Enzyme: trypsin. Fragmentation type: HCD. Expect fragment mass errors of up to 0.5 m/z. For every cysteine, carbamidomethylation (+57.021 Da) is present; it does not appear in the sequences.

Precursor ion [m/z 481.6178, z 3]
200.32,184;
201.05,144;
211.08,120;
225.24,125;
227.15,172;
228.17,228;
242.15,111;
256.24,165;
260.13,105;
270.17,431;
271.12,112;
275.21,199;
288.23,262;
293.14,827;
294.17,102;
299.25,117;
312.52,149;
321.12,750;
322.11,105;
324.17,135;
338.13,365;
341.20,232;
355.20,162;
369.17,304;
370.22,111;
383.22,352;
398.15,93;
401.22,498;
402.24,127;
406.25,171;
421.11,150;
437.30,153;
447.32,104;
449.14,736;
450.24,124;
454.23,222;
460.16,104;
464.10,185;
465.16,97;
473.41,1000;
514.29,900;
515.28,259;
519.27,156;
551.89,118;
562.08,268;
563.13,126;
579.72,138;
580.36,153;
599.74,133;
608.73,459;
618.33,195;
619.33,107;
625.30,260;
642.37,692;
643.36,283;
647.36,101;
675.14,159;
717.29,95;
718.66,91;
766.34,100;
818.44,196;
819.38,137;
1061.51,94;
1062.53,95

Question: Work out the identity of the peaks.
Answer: {"275.21": "y2", "406.25": "y3", "519.27": "y4", "260.13": "y4^2", "618.33": "y5", "818.44": "y7", "608.73": "y12^2", "228.17": "b2", "625.30": "b7", "211.08": "b2-NH3"}

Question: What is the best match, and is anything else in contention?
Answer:
1. NLGPSGVTVVIMKK: 99%

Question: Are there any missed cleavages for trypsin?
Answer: The enzyme failed to cut after K13, giving a count of 1.

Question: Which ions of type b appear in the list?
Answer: b2 and b7.

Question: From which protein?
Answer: Phosphoserine aminotransferase (serC, P80862), residues 195 to 208.

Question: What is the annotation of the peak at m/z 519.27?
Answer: The signal at m/z 519.27 corresponds to y4, namely the last 4 residues (IMKK), charge 1+.